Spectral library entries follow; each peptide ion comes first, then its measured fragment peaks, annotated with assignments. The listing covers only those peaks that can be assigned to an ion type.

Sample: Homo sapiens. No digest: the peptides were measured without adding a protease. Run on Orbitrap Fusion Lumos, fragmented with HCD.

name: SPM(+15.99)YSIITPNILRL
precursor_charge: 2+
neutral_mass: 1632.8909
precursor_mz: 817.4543
mz_array: [136.075,157.097,185.092,245.095,268.128,283.110,288.202,311.105,314.117,332.127,380.128,398.136,401.286,408.157,467.195,477.180,495.190,518.223,564.210,582.224,608.275,667.313,677.296,695.307,725.466,773.937,774.435,785.450,808.391,808.496,826.513,939.598,1052.682,1139.713,1302.778,1385.808,1449.813,1450.819]
intensity_array: [43,146,116,163,98,69,21,92,70,166,50,51,47,102,140,46,235,45,144,165,27,51,175,91,573,69,129,66,67,51,731,999,479,739,482,101,68,114]
ion: ["Y immonium","a2","b2","int PM(+15.99)","b3-CH4SO","int M(+15.99)Y-CO","y2","int M(+15.99)Y","b3-H2O","b3","int M(+15.99)YS-H2O","int M(+15.99)YS","y3","int PM(+15.99)Y","a4","b4-H2O","b4","b5-CH4SO","b5-H2O","b5","int PM(+15.99)YSI","a6","b6-H2O","b6","y6","y13^2","y13^2 isotope","precursor-CH4SO^2","b7","y7-H2O","y7","y8","y9","y10","y11","y12-CH4SO","y12","y12 isotope"]
Reliability: confident, 99%

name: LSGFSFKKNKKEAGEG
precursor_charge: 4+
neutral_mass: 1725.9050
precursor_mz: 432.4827
mz_array: [120.081,173.128,187.071,201.123,509.603,509.936,538.614,544.804,590.277,618.340,652.850,661.857,718.377,726.386,735.390,754.896,755.395,763.902,764.403]
intensity_array: [999,237,388,170,126,200,379,85,93,139,370,992,110,369,321,82,117,163,198]
ion: ["F immonium","a2","y2-H2O","b2","y14^3","y14^3 isotope","y15^3","y10^2","y6","y11^2","y12-H2O^2","y12^2","y7","y13-H2O^2","y13^2","y14-H2O^2","y14-NH3^2","y14^2","y14^2 isotope"]
Reliability: confident, 99%

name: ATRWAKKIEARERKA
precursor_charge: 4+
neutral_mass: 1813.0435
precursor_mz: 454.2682
mz_array: [365.719,410.253,421.752,430.239,436.509,436.760,449.764,450.012,478.267,486.781,515.271,533.809,542.316,542.816,547.993,550.830,558.315,581.676,586.307,614.878,714.403]
intensity_array: [691,74,145,157,250,436,281,527,70,726,120,54,249,319,71,999,144,259,403,170,342]
ion: ["y6^2","y10^3","b7^2","y7^2","y14^4","y14^4 isotope","precursor-H2O^4","precursor-NH3^4","y8-NH3^2","y8^2","b4","b9-H2O^2","y9-NH3^2","b9^2","y13^3","y9^2","a5","y14^3","b5","y10^2","b6"]
Reliability: confident, 99%